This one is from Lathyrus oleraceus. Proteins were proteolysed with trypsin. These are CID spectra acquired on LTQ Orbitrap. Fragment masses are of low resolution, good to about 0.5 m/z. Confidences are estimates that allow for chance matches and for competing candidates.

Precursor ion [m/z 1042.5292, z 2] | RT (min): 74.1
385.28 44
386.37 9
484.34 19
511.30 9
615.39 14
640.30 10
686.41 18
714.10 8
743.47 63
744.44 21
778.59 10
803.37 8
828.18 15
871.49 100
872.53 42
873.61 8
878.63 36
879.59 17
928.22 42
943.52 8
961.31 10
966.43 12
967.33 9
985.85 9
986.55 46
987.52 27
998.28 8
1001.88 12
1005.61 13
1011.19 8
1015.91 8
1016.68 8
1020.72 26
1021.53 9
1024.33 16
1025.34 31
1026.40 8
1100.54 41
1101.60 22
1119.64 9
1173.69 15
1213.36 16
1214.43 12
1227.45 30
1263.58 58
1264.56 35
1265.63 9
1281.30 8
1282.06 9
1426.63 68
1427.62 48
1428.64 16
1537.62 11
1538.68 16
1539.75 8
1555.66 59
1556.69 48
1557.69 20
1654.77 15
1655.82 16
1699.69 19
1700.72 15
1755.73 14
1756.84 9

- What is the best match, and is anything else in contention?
  #1 TQVTVEYYNDKGAMVPIR 99%

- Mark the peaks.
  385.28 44 y3
386.37 9 y3 iso1
484.34 19 y4
511.30 9 b5-H2O
615.39 14 y5
640.30 10 b6-H2O
686.41 18 y6
714.10 8 y12++
743.47 63 y7
744.44 21 y7 iso1
778.59 10 y13++
803.37 8 b7-H2O
828.18 15 y14++
871.49 100 y8
872.53 42 y8 iso1
873.61 8 ?
878.63 36 y15++
879.59 17 ?
928.22 42 y16++
943.52 8 ?
961.31 10 ?
966.43 12 b8-H2O
967.33 9 ?
985.85 9 ?
986.55 46 y9
987.52 27 y9 iso1
998.28 8 ?
1001.88 12 ?
1005.61 13 ?
1011.19 8 ?
1015.91 8 ?
1016.68 8 ?
1020.72 26 ?
1021.53 9 ?
1024.33 16 ?
1025.34 31 ?
1026.40 8 ?
1100.54 41 y10
1101.60 22 y10 iso1
1119.64 9 ?
1173.69 15 ?
1213.36 16 ?
1214.43 12 ?
1227.45 30 ?
1263.58 58 y11
1264.56 35 y11 iso1
1265.63 9 ?
1281.30 8 ?
1282.06 9 ?
1426.63 68 y12
1427.62 48 y12 iso1
1428.64 16 ?
1537.62 11 ?
1538.68 16 y13-NH3
1539.75 8 y13-NH3 iso1
1555.66 59 y13
1556.69 48 y13 iso1
1557.69 20 ?
1654.77 15 y14
1655.82 16 y14 iso1
1699.69 19 b15
1700.72 15 b15 iso1
1755.73 14 y15
1756.84 9 y15 iso1

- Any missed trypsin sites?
  1 skipped, after K11.